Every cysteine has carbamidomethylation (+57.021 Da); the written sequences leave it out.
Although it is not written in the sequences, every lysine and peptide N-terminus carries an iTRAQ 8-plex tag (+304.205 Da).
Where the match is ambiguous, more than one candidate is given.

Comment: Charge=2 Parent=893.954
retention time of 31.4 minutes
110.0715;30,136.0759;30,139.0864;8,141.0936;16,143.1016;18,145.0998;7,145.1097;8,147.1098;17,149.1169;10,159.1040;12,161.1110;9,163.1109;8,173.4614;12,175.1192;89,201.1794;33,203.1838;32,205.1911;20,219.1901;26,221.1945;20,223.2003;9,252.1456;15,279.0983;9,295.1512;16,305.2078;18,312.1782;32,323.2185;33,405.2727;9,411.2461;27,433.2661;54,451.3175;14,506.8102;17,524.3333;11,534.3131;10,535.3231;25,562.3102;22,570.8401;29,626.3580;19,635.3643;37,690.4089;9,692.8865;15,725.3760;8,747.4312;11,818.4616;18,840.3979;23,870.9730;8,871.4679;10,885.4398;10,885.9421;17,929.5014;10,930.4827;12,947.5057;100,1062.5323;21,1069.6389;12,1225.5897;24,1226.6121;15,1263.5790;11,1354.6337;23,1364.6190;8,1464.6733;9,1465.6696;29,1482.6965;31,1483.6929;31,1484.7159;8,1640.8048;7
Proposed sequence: QEYDEAGPS(-h2o)IVHR (confidence 85%)
PTMs: dehydration on S9 | Formula: C71[13C]7H119N22[15N]O25 | Share of listed intensity explained: 49% | Backbone bonds with an ion: 11 of 12 | Order taken from the database: P8-S9
Annotation: 110.0715 -> Imm-H; 136.0759 -> Imm-Y; 175.1192 -> y1; 279.0983 -> internal-YD; 295.1512 -> y2-NH3; 312.1782 -> y2; 405.2727 -> a1; 411.2461 -> y3; 433.2661 -> b1; 524.3333 -> y4; 534.3131 -> a2; 562.3102 -> b2; 690.4089 -> y6; 725.3760 -> b3; 747.4312 -> y7; 818.4616 -> y8; 840.3979 -> b4; 885.4398 -> parent-NH3++; 885.9421 -> parent-NH3++ isotope; 929.5014 -> y9-H2O; 930.4827 -> y9-NH3; 947.5057 -> y9; 1062.5323 -> y10; 1225.5897 -> y11; 1263.5790 -> b9; 1354.6337 -> y12

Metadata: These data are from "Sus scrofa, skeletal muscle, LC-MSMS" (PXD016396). Organism: Sus scrofa domesticus. The sample: run type: fraction series; strain: Duroc x Landrace x Large White crossbred; material: longissimus dorsi skeletal muscle; multiplexed diets: control (1.31% lysine), lysine deficiency (0.83% lysine), lysine rescue, pooled reference; fraction: 10. Digest: trypsin. MS/MS on Orbitrap Fusion, fragmentation by HCD.